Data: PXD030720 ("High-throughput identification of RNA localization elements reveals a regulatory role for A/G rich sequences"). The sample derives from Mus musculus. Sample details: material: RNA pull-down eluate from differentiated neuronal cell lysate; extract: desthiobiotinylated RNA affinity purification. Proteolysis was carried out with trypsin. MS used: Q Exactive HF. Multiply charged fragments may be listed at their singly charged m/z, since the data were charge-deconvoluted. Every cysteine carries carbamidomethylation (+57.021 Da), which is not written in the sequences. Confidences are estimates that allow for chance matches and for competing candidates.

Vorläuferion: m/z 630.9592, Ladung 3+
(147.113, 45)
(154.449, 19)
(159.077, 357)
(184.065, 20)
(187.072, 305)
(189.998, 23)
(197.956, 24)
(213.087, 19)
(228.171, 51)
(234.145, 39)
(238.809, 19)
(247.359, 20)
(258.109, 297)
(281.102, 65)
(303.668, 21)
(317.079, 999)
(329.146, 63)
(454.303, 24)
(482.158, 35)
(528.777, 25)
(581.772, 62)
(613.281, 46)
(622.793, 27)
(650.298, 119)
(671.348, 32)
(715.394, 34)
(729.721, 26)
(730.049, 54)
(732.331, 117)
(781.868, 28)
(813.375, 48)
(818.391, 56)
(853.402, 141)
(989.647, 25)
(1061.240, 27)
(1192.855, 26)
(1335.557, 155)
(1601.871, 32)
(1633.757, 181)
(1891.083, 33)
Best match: DAAAVKPTEN[Deamidated]NEEESASK
Certainty: 50%
Close rivals: DAAAVKPTENN[Deamidated]EEESASK (35%); something unlisted (15%)
The fragments leave the site open.
Assignments for the leading candidate: 159.077: a2+ | 187.072: b2+ | 258.109: b3+ | 1633.757: y15+ | 1335.557: y12+ | 650.298: y6+ | 732.331: y13++ | 329.146: b4+ | 228.171: int. VK | 147.113: y1+ | 234.145: y2+ | 781.868: y14++